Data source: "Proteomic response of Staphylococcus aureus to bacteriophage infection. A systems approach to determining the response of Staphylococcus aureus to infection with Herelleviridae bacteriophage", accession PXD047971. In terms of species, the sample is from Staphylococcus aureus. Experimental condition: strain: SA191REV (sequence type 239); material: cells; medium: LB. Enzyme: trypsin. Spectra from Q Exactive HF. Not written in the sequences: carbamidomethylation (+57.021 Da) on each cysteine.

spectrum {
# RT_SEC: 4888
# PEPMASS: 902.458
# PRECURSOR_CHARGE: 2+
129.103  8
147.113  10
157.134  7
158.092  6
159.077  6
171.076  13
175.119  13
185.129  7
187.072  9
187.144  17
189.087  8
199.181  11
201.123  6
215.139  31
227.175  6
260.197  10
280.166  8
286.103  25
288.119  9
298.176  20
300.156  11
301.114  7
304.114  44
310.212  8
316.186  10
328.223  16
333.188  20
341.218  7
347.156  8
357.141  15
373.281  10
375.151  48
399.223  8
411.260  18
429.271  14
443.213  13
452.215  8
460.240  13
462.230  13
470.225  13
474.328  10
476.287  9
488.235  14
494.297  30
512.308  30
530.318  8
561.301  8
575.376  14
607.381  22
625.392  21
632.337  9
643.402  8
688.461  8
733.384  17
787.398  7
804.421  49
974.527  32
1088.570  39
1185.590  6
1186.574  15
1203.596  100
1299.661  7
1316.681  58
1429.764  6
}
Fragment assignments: y1 +R (175.119), y3 +TG (333.188), y4 +E (462.230), y5 +V (561.301), y6 +A (632.337), y7 +T (733.384), y8 +A (804.421), y10 +AV (974.527), y11 +N (1088.570), y12 +N[Deamidated] (1203.596), y13 +L (1316.681), y14 +L (1429.764), b2 +ST (189.087), b3 +D (304.114), b4 +A (375.151), b5 +L (488.235), y1-17 (158.092), y8-17 (787.398), y12-18 (1185.590), y12-17 (1186.574), y13-17 (1299.661), b2-18 (171.076), b3-18 (286.103), b4-18 (357.141), b5-18 (470.225), a4 (347.156), a5 (460.240), internal AL-28 (157.134), internal TG (159.077), internal AL (185.129), internal DA (187.072), internal LL-28 (199.181), internal LL (227.175), internal TDA (288.119), internal DAL (300.156), internal N[Deamidated]NA (301.114)
Matches:
1. STDALLN[Deamidated]NAVATAVETGR, firm, 98%
Calculated mass: 1802.9010 Da
Explained intensity: 64%
Backbone bonds with an ion: 14 of 17
Protein: Pyruvate kinase (pyk, Q99TG5)
Residues: 426-443
Taxon: Staphylococcus aureus